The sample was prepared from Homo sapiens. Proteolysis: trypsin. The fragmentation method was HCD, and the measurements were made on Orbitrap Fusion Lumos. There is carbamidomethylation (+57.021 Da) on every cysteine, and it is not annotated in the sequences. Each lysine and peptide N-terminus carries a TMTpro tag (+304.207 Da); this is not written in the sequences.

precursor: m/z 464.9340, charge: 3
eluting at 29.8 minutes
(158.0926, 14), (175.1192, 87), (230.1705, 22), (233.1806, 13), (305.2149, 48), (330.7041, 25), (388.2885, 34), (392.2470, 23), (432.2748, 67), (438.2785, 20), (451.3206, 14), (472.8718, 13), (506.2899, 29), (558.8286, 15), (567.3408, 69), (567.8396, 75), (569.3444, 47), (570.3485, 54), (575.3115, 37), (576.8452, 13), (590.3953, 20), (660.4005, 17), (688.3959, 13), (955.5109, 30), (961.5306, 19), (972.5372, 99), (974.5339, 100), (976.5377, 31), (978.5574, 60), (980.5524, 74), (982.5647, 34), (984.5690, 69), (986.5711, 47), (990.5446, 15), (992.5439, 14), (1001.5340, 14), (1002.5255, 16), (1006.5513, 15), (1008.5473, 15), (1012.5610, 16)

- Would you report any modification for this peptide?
  Reportable modification: yes; phosphorylation on S4.

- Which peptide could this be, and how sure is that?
  SGGS[Phospho]IRK (probable, 95%) or SGGS[Phospho]LRK (outside chance, 5%)
The I/L forms fit the peaks equally well.

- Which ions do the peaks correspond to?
  intact tag	305.2149
b1	392.2470
parent-98^3	432.2748
y1	451.3206
b3	506.2899
b4-98	575.3115
y2-17	590.3953
b5-98	688.3959
y6	1001.5340

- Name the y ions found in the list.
  y1 and y6.